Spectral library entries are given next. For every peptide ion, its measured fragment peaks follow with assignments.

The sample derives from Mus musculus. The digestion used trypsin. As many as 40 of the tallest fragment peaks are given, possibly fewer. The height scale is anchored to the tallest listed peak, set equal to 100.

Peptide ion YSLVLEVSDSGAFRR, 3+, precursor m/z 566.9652
110.07  6
120.08  12 imm. F
129.10  7
136.08  94 imm. Y
173.13  8 int SL-28
175.12  15 y1
178.09  14
185.16  19 int LV-28
187.11  4 int VS
201.12  13 int SL
213.16  13 int LV
215.10  4
215.14  5 int LE-28
223.11  27 a2
233.09  13 b2-18
243.13  13 int LE
251.10  16 b2
299.14  5
300.19  7 int SLV
302.17  4
342.20  9 int VLE
346.18  30 b3-18
347.19  52 y6^2
364.18  8 b3
435.26  5
448.22  8 y8^2
497.76  28 y9^2
553.27  6 y10-18^2
562.28  38 y10^2
618.82  100 y11^2
668.35  61 y12^2
676.35  4 y6-17
693.38  17 y6
724.90  63 y13^2
768.41  58 y14^2
791.37  4 y7-17
805.46  7
878.41  12 y8-17
895.43  5 y8
977.47  6 y9-17
Probability: 0.99

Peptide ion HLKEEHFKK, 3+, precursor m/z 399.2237
102.06  10 imm. E
110.07  99 imm. H
120.08  8 imm. F
129.10  100 y1-18
130.09  21 y1-17
136.08  8
140.07  9
147.11  22 y1
173.13  20
175.02  8
175.12  19
183.11  7
185.16  22
213.16  6
223.16  22 a2
251.15  18 b2
276.17  8
278.19  8
293.16  12
305.67  10
342.69  28
349.19  17
356.16  7
360.20  10
373.70  8
387.70  7 b6^2
389.84  12
393.22  19 parent-18^3
393.55  12 parent-17^3
447.24  7
464.21  9
502.28  13
512.26  15
533.74  9
534.28  9
560.32  9
568.28  20
585.31  10
613.30  15
817.42  7 y6
Probability: 0.99

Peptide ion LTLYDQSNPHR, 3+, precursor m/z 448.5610
110.07  24 imm. H
120.08  54
129.10  32
136.08  100 imm. Y
142.12  14
147.11  19
157.13  26
158.09  11 y1-17
175.12  60 y1
185.13  18
187.14  57 a2
197.13  17 b2-18
215.14  24 b2
233.16  13
244.17  13
248.12  38
249.16  20
262.12  16
283.64  12
319.64  49
345.22  37
361.15  22
370.16  21
409.23  33 y3
442.56  12 parent-18^3
452.26  14
458.31  47
523.26  12 y4
565.35  16
605.38  29
610.30  25 y5
647.34  18
680.38  18
706.42  16
712.41  30
734.37  29 b6
738.37  19 y6
783.46  16
853.39  37 y7
1016.45  20 y8
Probability: 0.99

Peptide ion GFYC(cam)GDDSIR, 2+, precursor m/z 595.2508
110.07  7
120.08  58 imm. F
129.10  14
133.04  7 imm. C(cam)
136.08  100 imm. Y
143.12  10
147.11  5
171.11  5
175.12  22 y1
177.10  31 a2
181.10  15
199.18  7
205.10  9 b2
244.17  6
277.12  7
324.10  5 int YC(cam)
375.24  13 y3
411.67  5 y7^2
462.27  5
490.26  13 y4
509.78  7
528.33  9
529.32  10
605.29  5 y5
608.32  5
642.37  9
643.37  10
662.31  44 y6
741.44  6
742.44  12
753.89  14
805.31  5 y7-17
811.40  8
822.34  44 y7
842.43  8
870.48  6
871.49  10
963.43  6
985.40  24 y8
1018.55  9
Probability: 0.99

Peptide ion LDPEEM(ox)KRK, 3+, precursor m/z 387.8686
102.06  14 imm. E
104.05  8 imm. M
110.07  51
115.09  8
120.08  15
129.10  100 y1-18
130.09  19 y1-17
136.08  19
147.11  25 y1
158.09  11
175.12  43
183.11  33
199.11  17
199.18  62
201.12  34 a2
203.12  40
227.10  16
227.18  15
229.12  23 b2
231.12  19
242.19  8
257.16  20
289.13  8
303.21  76 y2
311.83  16 y7^3
331.19  27
355.07  16
403.20  19
418.24  10
435.25  58 y7-64^2
467.24  92 y7^2
547.28  46
548.29  88
637.29  8
643.39  15 y5-64
660.36  12
661.37  64
707.39  14 y5
772.43  14 y6-64
836.43  13 y6
Probability: 0.99